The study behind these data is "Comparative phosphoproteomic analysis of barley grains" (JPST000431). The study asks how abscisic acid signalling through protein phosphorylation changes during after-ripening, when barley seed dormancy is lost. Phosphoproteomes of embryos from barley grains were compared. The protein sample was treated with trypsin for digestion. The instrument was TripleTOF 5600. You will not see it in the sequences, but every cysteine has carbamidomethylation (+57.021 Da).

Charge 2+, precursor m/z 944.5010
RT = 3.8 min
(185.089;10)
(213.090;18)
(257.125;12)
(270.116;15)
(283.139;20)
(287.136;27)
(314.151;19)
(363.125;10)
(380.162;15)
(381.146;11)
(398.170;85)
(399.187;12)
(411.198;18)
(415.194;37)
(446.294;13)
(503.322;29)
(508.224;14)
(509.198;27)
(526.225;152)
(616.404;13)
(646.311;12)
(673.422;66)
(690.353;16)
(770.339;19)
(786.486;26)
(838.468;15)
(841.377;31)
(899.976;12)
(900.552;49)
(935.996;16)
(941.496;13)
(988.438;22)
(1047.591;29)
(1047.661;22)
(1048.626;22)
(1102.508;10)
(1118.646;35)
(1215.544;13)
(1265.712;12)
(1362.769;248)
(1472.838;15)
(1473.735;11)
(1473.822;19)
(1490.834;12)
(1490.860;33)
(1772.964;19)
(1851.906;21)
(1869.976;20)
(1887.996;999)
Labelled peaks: 446.294: y(4), 503.322: y(5), 616.404: y(6), 673.422: y(7), 900.552: y(9), 1118.646: y(11), 1265.712: y(12), 1362.769: y(13), 1490.834: y(14), 838.468: y(16)^2+, 1772.964: y(17), 213.090: b(2), 398.170: b(4), 526.225: b(5), 770.339: b(7), 841.377: b(8), 988.438: b(9), 1102.508: b(10), 1472.838: y(14)-H2O, 1473.822: y(14)-NH3, 380.162: b(4)-H2O, 381.146: b(4)-NH3, 508.224: b(5)-H2O, 509.198: b(5)-NH3, 185.089: a(2), 935.996: p-NH3^2+, 1887.996: p, 257.125: QQ internal, 283.139: PGQ internal, 411.198: PGQQ internal
Putative peptide: DPGQQPFAFNIGLGSVIK - 99%
PTMs: none
Chemical formula: C87H134N22O25
Calculated mass: 1886.9890 Da
Intensity explained: 85%
Cleavages seen: 13 of 17
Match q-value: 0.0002